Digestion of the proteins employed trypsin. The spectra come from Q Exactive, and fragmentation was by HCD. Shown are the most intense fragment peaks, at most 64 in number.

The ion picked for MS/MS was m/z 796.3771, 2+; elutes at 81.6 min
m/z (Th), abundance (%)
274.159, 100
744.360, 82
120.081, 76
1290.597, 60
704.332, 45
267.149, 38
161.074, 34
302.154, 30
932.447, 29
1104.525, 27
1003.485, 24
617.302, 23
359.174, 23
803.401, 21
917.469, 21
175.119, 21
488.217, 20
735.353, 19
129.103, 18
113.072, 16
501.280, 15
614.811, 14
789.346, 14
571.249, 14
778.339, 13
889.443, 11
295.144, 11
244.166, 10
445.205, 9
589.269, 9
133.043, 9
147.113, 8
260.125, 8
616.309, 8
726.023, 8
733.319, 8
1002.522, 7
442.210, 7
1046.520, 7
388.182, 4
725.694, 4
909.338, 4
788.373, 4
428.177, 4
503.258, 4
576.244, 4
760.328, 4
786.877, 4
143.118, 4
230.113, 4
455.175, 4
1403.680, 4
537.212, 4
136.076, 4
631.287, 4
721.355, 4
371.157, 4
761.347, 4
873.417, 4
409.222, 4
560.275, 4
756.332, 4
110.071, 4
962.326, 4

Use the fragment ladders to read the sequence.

The precursor m/z of 796.3771 at charge 2+ translates to a neutral mass of 1590.740 Da.

y series, reading in from the C-terminus, initial value water plus a proton (19.018):
y1 147.113: +128.095 = K
y? 503.258: +356.145 = a gap, left open
y? 560.275: +57.017 = G
y? 617.302: +57.027 = G
y? 704.332: +87.030 = S
y? 803.401: +99.069 = V
y? 932.447: +129.046 = E
y? 1003.485: +71.038 = A
y? 1104.525: +101.040 = T
y? 1290.597: +186.072 = a gap, perhaps W, or A + D, or E + G
y? 1403.680: +113.083 = L/I
Gap from the last y ion to MH+: 188.07 = M with the terminal +57.02

Beginning at a proton (1.007), read the b ions from the N-terminus:
b? 302.154: +301.147 = a gap, left open
b? 359.174: +57.020 = G
b? 488.217: +129.043 = E
b? 589.269: +101.052 = T
b? 789.346: +200.077 = a gap, perhaps A + E

That gives [+57.0215]-MLGETAEVSGG[gap 356.145]K; these steps do not settle the rest. L is written for L/I.

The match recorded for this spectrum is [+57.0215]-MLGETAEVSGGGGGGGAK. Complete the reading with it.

356.145: GGGGGA, 356.144 by calculation
Calculated mass 1590.731 Da; observed 1590.740 Da.

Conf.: 85%
Not ruled out: M[+57.0215]LGETAEVSGGGGGGGAK (confidence 5%)
Ions assigned, taking the likeliest candidate: y(1)-H2O at 129.103; y(1) at 147.113; a(1) at 161.074; a(2) at 274.159; b(2) at 302.154; b(3) at 359.174; b(4) at 488.217; y(7) at 503.258; y(8) at 560.275; b(5)-H2O at 571.249; b(5) at 589.269; y(9) at 617.302; y(10) at 704.332; a(7) at 761.347; b(7) at 789.346; y(11) at 803.401; y(12) at 932.447; y(13) at 1003.485; y(14) at 1104.525; y(16) at 1290.597; y(17) at 1403.680